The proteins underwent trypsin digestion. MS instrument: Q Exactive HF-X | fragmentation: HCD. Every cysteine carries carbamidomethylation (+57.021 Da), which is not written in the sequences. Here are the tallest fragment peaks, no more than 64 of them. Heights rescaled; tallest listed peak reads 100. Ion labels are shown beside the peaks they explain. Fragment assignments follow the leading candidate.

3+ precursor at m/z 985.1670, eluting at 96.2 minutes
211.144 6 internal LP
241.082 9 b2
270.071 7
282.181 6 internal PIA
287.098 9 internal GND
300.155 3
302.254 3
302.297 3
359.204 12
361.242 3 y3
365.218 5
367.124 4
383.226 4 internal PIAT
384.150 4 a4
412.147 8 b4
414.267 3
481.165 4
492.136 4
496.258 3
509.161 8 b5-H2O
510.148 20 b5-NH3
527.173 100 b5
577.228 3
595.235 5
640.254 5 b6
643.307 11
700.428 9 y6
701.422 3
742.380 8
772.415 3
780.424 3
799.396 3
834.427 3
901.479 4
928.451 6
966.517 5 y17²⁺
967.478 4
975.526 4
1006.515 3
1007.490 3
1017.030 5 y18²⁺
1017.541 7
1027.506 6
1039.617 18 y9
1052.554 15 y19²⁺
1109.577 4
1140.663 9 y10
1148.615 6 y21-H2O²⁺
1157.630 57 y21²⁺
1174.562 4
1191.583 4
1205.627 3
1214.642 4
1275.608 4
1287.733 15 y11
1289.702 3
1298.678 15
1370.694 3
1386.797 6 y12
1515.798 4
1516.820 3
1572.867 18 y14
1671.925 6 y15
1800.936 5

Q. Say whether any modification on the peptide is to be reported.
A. Yes, this peptide has cyclisation to pyroglutamate on the N-terminus.

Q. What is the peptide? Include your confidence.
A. [-17.0265]-QEGNDLPIATMEVGEVFTPNKPLETLK [0.99]